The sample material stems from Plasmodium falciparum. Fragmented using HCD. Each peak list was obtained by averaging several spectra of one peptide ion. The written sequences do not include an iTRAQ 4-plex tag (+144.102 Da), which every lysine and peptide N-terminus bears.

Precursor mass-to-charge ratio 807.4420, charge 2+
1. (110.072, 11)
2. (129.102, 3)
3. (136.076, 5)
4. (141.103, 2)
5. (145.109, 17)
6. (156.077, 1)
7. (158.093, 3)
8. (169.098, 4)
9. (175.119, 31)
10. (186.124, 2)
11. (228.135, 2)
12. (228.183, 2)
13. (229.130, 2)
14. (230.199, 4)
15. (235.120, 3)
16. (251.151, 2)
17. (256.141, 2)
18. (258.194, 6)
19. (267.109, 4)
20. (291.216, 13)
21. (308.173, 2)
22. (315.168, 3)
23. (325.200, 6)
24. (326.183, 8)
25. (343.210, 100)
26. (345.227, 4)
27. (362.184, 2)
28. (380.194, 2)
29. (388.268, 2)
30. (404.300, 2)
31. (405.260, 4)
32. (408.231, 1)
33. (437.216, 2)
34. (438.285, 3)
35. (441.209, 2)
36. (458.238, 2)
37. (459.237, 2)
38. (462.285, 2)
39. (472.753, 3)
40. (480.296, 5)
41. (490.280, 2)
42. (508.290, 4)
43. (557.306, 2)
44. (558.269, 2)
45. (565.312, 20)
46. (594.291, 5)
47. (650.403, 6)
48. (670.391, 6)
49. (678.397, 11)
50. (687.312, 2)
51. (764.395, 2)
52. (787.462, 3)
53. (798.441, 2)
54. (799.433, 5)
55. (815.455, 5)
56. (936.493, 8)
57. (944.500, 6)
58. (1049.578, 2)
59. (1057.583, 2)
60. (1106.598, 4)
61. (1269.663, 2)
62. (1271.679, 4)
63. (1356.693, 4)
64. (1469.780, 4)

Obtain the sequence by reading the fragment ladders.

Since the precursor at m/z 807.4420 has charge 2+, its neutral mass is 1612.869 Da.

Beginning at water plus a proton (19.018), read the y ions from the C-terminus:
y1 175.119: +156.101 = R
y3 343.210: +168.091 = a gap (could be A + P, in either order)
y4 458.238: +115.028 = D
y5 557.306: +99.068 = V
y6 670.391: +113.085 = L/I
y7 799.433: +129.042 = E
y8 936.493: +137.060 = H
y9 1049.578: +113.085 = L/I
y10 1106.598: +57.020 = G
y11 1269.663: +163.065 = Y
y12 1356.693: +87.030 = S
Between the last y ion and the whole peptide (MH+): 257.18 = L/I with the terminal +144.10

b series, read from the N-terminus, beginning at a proton (1.007):
b1 258.194: +257.187 = L/I with the terminal +144.10
b2 345.227: +87.033 = S
b3 508.290: +163.063 = Y
b4 565.312: +57.022 = G
b5 678.397: +113.085 = L/I
b6 815.455: +137.058 = H
b7 944.500: +129.045 = E
b8 1057.583: +113.083 = L/I
b10 1271.679: +214.096 = a gap (could be D + V, in either order)
Gap from the last b ion to MH+ - H2O: 324.19 = a gap that this step does not resolve

The steps fix LSYGLHELVD[168.091 Da]R, where a mass stands for residues that they leave open. Leu and Ile weigh the same, so both are written L.

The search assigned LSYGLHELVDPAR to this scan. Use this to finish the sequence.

PA accounts for the 168.091 gap (calc. 168.090).
Its calculated mass is 1612.869 Da, and the precursor gives 1612.869.

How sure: 99%
What each peak is: 343.210 -> y3 | 175.119 -> y1 | 565.312 -> b4 | 145.109 -> tag ion | 110.072 -> immonium H | 678.397 -> b5 | 326.183 -> y3-NH3 | 936.493 -> y8 | 258.194 -> b1 | 944.500 -> b7 | 670.391 -> y6 | 325.200 -> y3-H2O | 650.403 -> a5 | 480.296 -> a3 | 799.433 -> y7 | 815.455 -> b6 | 136.076 -> immonium Y | 1106.598 -> y10 | 1356.693 -> y12 | 169.098 -> internal PA | 230.199 -> a1 | 345.227 -> b2 | 1271.679 -> b10 | 267.109 -> internal HE | 508.290 -> b3 | 787.462 -> a6 | 158.093 -> y1-NH3 | 472.753 -> b7²⁺ | 141.103 -> internal PA-CO | 1057.583 -> b8 | 380.194 -> internal LHE | 458.238 -> y4 | 1269.663 -> y11 | 308.173 -> internal GLH | 490.280 -> b3-H2O | 557.306 -> y5 | 441.209 -> y4-NH3 | 362.184 -> internal LHE-H2O | 229.130 -> y2-NH3 | 798.441 -> parent-H2O²⁺ | 437.216 -> internal GLHE | 1049.578 -> y9 | 251.151 -> internal LH | 408.231 -> b6²⁺